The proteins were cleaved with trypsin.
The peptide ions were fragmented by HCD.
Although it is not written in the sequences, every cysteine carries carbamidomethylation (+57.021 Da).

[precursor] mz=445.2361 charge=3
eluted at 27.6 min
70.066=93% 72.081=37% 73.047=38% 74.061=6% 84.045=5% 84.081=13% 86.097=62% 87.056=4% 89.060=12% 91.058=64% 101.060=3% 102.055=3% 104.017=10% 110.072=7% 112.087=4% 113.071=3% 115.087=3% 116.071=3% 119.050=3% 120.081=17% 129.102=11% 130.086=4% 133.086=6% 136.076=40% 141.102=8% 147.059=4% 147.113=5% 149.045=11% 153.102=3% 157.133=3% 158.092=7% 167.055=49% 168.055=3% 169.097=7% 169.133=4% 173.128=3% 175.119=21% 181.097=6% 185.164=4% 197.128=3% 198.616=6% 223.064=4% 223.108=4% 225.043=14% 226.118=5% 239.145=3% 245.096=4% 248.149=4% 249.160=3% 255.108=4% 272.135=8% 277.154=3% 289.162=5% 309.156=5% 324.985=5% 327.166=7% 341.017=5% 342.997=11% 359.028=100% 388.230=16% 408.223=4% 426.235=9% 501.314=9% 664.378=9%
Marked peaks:
- y1+, 175.119
- y2+, 289.162
- y3+, 388.230
- y4+, 501.314
- y5+, 664.378
- b2+, 197.128
- b5+, 426.235
- y1-NH3+, 158.092
- y2-NH3+, 272.135
- b5-H2O+, 408.223
- a2+, 169.133
- PAG internal, 226.118
- PAGT internal, 327.166
- immonium P, 70.066
- immonium V, 72.081
- immonium T, 74.061
- immonium L/I, 86.097
- immonium N, 87.056
- immonium R-NH3, 112.087
- immonium Y, 136.076
Leading candidate: VPAGTPM(ox)YLVNR (confidence 0.99)
Theoretical neutral mass: 1332.6860 Da; Explained intensity: 42%; Measured neutral mass: 1332.686 Da